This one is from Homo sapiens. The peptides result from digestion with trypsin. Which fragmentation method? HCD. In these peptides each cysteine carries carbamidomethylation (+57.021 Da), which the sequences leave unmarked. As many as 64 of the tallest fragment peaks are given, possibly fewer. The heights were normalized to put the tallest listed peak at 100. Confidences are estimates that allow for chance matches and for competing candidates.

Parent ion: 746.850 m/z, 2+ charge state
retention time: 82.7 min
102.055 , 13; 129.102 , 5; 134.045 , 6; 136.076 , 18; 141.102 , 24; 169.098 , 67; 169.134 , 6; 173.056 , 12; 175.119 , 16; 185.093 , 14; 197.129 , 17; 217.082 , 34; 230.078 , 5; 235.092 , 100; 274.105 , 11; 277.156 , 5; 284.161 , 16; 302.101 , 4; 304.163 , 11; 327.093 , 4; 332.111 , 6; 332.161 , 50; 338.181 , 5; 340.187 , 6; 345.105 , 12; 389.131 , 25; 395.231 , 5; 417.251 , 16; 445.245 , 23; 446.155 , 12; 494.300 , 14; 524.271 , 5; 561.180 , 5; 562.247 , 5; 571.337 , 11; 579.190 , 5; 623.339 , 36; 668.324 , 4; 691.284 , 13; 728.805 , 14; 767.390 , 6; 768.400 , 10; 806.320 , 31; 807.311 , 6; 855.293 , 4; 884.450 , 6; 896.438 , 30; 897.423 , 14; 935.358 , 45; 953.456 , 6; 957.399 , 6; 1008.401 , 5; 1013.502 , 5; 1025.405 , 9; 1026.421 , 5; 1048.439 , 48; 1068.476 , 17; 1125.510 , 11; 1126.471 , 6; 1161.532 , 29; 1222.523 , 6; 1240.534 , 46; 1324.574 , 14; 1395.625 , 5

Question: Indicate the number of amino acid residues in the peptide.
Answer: Number of residues: 12.

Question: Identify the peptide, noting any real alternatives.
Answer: PAYLLEN[+0.9840]EEEER [0.90]

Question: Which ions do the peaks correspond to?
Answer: 175.119 is y1+, 304.163 is y2+, 562.247 is y4+, 691.284 is y5+, 806.320 is y6+, 935.358 is y7+, 1048.439 is y8+, 1161.532 is y9+, 1324.574 is y10+, 1395.625 is y11+, 169.098 is b2+, 332.161 is b3+, 445.245 is b4+, 141.102 is a2+, 417.251 is a4+, 102.055 is immonium E, 136.076 is immonium Y

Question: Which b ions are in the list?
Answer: b2, b3 and b4.

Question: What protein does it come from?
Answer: FAD synthase (FLAD1, Q8NFF5), residues 572 to 583.

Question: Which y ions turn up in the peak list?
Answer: y1, y2, y4, y5, y6, y7, y8, y9, y10 and y11.